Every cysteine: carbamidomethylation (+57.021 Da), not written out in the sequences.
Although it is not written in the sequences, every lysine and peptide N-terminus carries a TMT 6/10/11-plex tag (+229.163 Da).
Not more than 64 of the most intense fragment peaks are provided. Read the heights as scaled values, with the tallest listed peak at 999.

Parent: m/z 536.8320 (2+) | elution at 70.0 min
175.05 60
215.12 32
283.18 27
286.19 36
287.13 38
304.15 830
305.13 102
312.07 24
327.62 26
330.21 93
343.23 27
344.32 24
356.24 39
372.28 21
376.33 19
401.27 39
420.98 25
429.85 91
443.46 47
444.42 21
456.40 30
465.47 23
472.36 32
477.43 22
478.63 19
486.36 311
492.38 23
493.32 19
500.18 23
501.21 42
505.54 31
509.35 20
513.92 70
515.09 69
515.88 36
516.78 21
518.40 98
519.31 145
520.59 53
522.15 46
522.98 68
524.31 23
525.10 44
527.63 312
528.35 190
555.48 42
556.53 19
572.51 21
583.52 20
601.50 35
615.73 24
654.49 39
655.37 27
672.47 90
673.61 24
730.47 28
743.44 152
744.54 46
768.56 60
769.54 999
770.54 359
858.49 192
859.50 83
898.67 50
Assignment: LLVVDER [0.99]
Modified residues: only the fixed ones | Calculated monoisotopic mass: 1071.6491 Da | Precursor error: +0.3 ppm | Intensity explained: 48% | Bond coverage: 6 of 6 | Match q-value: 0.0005 | Neutral mass: 1071.649 Da | Residues the ladder does not order: none
Peak labels: 175.05 y1; 286.19 y2-H2O; 287.13 y2-NH3; 304.15 y2; 343.23 b1; 401.27 y3-H2O; 456.40 b2; 500.18 y4-H2O; 518.40 y4; 555.48 b3; 556.53 b3 isotope; 654.49 b4; 730.47 y6; 769.54 b5; 770.54 b5 isotope; 898.67 b6

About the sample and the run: Sample origin: Synechococcus elongatus PCC 7942 = FACHB-805. Recorded for this sample: strain: PCC 7942; time: dawn; extract: insoluble pellet fraction. The proteins underwent trypsin digestion. Recorded with CID fragmentation (instrument: Orbitrap Fusion Lumos). Fragment m/z values are accurate only to about 0.5.